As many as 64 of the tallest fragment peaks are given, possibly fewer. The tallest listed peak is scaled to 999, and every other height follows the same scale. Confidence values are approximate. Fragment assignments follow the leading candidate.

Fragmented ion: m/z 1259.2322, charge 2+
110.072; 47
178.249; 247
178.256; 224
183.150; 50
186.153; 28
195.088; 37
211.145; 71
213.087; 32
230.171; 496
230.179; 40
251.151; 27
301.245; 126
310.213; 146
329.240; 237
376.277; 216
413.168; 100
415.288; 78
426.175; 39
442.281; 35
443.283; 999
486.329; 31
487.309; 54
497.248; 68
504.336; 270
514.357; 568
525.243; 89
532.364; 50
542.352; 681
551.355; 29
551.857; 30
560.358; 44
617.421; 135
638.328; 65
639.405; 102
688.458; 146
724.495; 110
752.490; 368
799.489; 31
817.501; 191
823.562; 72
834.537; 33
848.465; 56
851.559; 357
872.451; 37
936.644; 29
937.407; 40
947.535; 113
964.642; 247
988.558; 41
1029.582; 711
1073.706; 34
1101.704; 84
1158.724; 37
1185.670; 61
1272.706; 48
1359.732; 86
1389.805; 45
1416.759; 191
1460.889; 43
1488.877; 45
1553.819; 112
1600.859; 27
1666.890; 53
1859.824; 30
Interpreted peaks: 376.277 y1; 504.336 y2; 617.421 y3; 688.458 y4; 817.501 y5; 1029.582 y7; 1185.670 y9; 1272.706 y10; 1359.732 y11; 1416.759 y12; 1553.819 y13; 1666.890 y14; 988.558 y17^2; 329.240 b1; 443.283 b2; 542.352 b3; 639.405 b4; 752.490 b5; 851.559 b6; 964.642 b7; 1101.704 b8; 1158.724 b9; 1389.805 b12; 1488.877 b13; 486.329 y2-H2O; 487.309 y2-NH3; 799.489 y5-H2O; 834.537 b6-NH3; 301.245 a1; 415.288 a2; 514.357 a3; 724.495 a5; 823.562 a6; 936.644 a7; 1073.706 a8; 1460.889 a13; 183.150 int PI-CO; 195.088 int HG; 211.145 int PI; 213.087 int PD; 251.151 int LH; 310.213 int VPI; 413.168 int PDEA; 560.358 int PIVLH; 110.072 imm H; 230.171 tag ion
Peptide matches:
1. [+229.1629]-VNVPIVLHGSSGVPDEAIQK[+229.1629]	0.99
Modifications: a TMT 6/10/11-plex tag on the N-terminus and a TMT 6/10/11-plex tag on K20; Chemical formula: C107[13C]8H191N27[15N]2O33; Mass error: +5.2 ppm; Matched intensity: 86%; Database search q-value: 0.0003

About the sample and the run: Source species: Desulfitobacterium hafniense DCB-2. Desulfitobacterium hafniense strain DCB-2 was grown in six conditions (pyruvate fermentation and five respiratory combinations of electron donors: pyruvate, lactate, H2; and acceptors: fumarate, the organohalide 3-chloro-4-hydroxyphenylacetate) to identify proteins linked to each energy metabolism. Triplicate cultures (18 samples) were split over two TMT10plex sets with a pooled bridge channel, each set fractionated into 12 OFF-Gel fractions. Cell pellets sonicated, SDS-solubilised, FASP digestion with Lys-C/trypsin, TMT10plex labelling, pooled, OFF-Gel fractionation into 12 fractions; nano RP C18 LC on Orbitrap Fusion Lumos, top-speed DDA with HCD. The sample: strain: DCB-2; material: cells; extract: OFF-Gel peptide fraction; fraction: 05. The digestion used trypsin. Fragment spectra were generated by HCD and measured on Orbitrap Fusion Lumos.